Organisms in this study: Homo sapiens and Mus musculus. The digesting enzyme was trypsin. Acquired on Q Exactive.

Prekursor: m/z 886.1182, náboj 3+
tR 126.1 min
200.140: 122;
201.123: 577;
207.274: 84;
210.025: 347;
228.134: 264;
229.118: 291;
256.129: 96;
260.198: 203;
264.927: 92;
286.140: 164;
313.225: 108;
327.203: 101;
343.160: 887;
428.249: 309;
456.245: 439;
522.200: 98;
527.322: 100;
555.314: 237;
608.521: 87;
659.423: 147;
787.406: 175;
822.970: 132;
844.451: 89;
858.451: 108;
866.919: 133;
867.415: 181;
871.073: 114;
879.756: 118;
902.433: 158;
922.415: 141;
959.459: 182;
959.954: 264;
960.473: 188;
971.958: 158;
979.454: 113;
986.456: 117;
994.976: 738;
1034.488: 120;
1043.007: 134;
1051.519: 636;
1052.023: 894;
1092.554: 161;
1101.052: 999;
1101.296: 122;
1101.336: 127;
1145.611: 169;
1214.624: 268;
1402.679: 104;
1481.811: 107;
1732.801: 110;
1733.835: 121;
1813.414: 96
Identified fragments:
y2: 260.198
y5: 659.423
y9: 1145.611
y14^2: 866.919
y15^2: 902.433
y16^2: 959.459
y17^2: 994.976
y18^2: 1051.519
y19^2: 1101.052
y22^2: 1214.624
b2: 229.118
b3: 286.140
b4: 343.160
b5: 456.245
b6: 555.314
y17-17^2: 986.456
y18-17^2: 1043.007
a2: 201.123
a5: 428.249
a6: 527.322
internal LGG: 228.134
internal GGIV: 327.203
y14^2 13C: 867.415
y16^2 13C: 959.954
y18^2 13C: 1052.023
Top candidate: DLGGIVLANAC(cam)GPC(cam)IGQWDRKDIK
Certainty: confident
Mods: carbamidomethylation on C11 and carbamidomethylation on C14
Calculated monoisotopic mass: 2655.3261 Da
Error: +2.5 ppm
Share of listed intensity explained: 71%
Protein: Aconitate hydratase, mitochondrial (ACO2, Q99798)
Precursor neutral mass: 2655.333 Da
Residues the ladder does not order: D1-L2, C11-I15, G16-D19, R20-D22, I23-K24